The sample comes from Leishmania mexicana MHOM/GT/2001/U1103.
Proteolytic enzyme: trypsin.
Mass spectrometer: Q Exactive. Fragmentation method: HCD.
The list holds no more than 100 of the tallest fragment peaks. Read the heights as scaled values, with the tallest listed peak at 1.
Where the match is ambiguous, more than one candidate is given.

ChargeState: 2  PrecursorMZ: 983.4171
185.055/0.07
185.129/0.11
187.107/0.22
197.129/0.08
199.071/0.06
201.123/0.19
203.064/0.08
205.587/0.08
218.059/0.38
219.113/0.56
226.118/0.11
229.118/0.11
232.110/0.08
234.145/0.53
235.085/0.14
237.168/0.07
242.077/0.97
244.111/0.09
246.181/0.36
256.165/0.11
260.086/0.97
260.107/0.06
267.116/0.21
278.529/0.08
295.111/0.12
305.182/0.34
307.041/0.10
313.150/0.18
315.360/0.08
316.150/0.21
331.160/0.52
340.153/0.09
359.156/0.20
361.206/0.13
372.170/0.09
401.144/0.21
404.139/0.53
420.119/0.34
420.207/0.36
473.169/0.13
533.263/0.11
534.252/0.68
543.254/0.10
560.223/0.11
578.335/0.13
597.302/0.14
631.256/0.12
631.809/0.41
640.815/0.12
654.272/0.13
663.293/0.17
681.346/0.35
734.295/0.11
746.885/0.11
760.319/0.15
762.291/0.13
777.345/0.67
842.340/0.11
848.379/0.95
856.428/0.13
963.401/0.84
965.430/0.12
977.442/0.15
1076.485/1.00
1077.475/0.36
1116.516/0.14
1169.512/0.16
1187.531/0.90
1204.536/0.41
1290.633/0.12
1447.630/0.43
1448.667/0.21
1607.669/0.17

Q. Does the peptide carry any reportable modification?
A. Reportable modification: yes; carbamidomethylation on C5.

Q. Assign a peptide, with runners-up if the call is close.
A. GSDVC(cam)GWQLDANENDASK
Posterior probability: 99%

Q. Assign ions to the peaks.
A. 234.145 [y2]; 305.182 [y3]; 420.207 [y4]; 534.252 [y5]; 663.293 [y6]; 777.345 [y7]; 848.379 [y8]; 963.401 [y9]; 1076.485 [y10]; 1204.536 [y11]; 1447.630 [y13]; 1607.669 [y14]; 260.086 [b3]; 359.156 [b4]; 762.291 [b7]; 760.319 [y7-NH3]; 1187.531 [y11-NH3]; 242.077 [b3-H2O]; 331.160 [a4]; 734.295 [a7]; 185.055 [int SD-H2O]; 201.123 [int LD-CO]; 203.064 [int SD]; 218.059 [int C(cam)G]; 229.118 [int LD]; 232.110 [int VC(cam)-CO]; 260.107 [int VC(cam)]; 404.139 [int C(cam)GW]; 543.254 [int WQLD]

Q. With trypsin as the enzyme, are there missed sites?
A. No.

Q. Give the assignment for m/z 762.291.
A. That's b7 at m/z 762.291, in other words the first 7 residues (GSDVCGW), charge 1+.

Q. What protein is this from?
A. Uncharacterized protein (LMXM_36_5130, E9ATU7), residues 21 to 38.